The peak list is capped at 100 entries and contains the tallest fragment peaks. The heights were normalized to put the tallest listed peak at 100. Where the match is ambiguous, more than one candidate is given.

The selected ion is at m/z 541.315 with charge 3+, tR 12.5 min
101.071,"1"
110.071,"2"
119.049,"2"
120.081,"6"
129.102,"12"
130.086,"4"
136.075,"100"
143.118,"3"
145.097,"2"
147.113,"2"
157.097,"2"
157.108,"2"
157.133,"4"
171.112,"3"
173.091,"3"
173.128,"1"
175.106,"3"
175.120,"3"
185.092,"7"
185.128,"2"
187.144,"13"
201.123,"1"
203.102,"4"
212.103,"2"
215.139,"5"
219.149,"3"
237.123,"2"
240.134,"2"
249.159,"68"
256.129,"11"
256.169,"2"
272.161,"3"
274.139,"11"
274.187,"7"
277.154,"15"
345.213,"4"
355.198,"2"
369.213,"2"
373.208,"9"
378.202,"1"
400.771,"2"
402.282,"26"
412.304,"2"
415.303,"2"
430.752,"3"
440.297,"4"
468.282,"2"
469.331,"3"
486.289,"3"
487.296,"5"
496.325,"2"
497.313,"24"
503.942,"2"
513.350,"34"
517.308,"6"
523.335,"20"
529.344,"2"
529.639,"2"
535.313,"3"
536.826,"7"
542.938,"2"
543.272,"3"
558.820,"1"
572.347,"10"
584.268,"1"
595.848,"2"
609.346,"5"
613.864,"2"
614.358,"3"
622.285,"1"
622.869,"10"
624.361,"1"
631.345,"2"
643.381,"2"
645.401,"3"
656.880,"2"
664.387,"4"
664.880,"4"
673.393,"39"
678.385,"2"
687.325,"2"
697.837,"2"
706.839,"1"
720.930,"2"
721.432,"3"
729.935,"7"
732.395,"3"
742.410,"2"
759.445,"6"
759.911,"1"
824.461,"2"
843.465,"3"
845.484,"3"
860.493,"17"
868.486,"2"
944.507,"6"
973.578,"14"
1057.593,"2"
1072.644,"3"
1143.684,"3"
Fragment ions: {"y1": 147.113, "y3": 402.282, "y4": 517.308, "y5": 645.401, "y6": 759.445, "y7": 860.493, "y7 2+": 430.752, "y8": 973.578, "y8 2+": 487.296, "y9": 1072.644, "y9 2+": 536.826, "y10": 1143.684, "y10 2+": 572.347, "y11 2+": 622.869, "y12 2+": 673.393, "y13 2+": 729.935, "b2": 277.154, "b3": 378.202, "y1-H2O": 129.102, "y1-NH3": 130.086, "y7-NH3": 843.465, "y11-H2O 2+": 613.864, "y11-NH3 2+": 614.358, "y12-H2O 2+": 664.387, "y12-NH3 2+": 664.880, "y13-H2O 2+": 720.930, "b6-H2O": 631.345, "a2": 249.159, "parent-H2O 3+": 535.313, "AV-CO internal": 143.118, "TA-CO internal": 145.097, "AV internal": 171.112, "TA internal": 173.091, "TT-CO internal": 175.106, "TT-H2O internal": 185.092, "LT-CO internal": 187.144, "TT internal": 203.102, "LT internal": 215.139, "TTA-H2O internal": 256.129, "TAV internal": 272.161, "TTA internal": 274.139, "TTAV internal": 373.208, "imm. Y": 136.075}
Peptide candidates:
1. YLTTAVITNKDVRK, very high
Modifications: none
Formula: C72H124N20O22
Matched intensity: 69%
Taxon: Homo sapiens
Measured neutral mass: 1620.923 Da
Order not shown by the fragments: V12-R13

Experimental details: The material is from Homo sapiens. The peptides result from digestion with trypsin. Fragmented using HCD.